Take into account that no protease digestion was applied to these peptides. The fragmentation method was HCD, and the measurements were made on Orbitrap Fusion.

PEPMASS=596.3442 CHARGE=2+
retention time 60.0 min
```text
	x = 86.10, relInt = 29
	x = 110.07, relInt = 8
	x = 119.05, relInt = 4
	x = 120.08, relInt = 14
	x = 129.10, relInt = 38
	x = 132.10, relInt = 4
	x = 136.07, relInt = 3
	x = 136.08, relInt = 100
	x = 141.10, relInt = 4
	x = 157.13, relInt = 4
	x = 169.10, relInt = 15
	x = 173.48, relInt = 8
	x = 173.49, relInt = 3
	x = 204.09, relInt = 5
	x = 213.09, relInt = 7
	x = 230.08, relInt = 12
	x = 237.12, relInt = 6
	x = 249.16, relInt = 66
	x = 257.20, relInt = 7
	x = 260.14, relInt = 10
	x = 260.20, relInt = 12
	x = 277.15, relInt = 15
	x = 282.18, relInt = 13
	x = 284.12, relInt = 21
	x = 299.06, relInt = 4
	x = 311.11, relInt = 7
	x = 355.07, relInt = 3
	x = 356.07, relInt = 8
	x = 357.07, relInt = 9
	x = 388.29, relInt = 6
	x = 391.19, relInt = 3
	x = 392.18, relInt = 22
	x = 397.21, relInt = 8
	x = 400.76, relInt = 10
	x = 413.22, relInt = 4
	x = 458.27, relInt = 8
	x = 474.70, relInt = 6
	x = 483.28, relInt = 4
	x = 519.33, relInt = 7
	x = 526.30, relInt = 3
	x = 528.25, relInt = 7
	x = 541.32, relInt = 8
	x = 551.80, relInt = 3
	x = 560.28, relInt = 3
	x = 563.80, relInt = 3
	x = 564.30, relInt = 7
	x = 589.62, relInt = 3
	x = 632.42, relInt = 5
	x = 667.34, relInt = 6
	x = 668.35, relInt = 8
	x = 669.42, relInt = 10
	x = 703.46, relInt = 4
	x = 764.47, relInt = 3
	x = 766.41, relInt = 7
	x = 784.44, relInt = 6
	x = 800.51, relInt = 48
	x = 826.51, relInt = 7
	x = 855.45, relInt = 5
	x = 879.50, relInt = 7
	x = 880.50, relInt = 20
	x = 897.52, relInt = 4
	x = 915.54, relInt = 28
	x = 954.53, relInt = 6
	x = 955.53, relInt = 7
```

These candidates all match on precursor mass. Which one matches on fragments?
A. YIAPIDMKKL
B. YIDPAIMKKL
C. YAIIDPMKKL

Choice B, YIDPAIMKKL. Matched b and y ion counts: 7 for A, 13 for B and 4 for C.

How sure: almost certain
Fragment matches: 86.10: L/I immonium, 132.10: y1, 136.08: Y immonium, 141.10: internal PA-CO, 169.10: internal PA, 213.09: internal DP, 249.16: a2, 257.20: internal KK, 260.14: internal MK, 260.20: y2, 277.15: b2, 282.18: internal PAI, 284.12: internal DPA, 388.29: y3, 392.18: b3, 397.21: internal IDPA, 400.76: y7^2, 413.22: internal PAIM, 458.27: y8^2, 519.33: y4, 541.32: internal PAIMK, 560.28: b5, 632.42: y5, 669.42: internal PAIMKK, 703.46: y6, 800.51: y7, 897.52: y8-H2O, 915.54: y8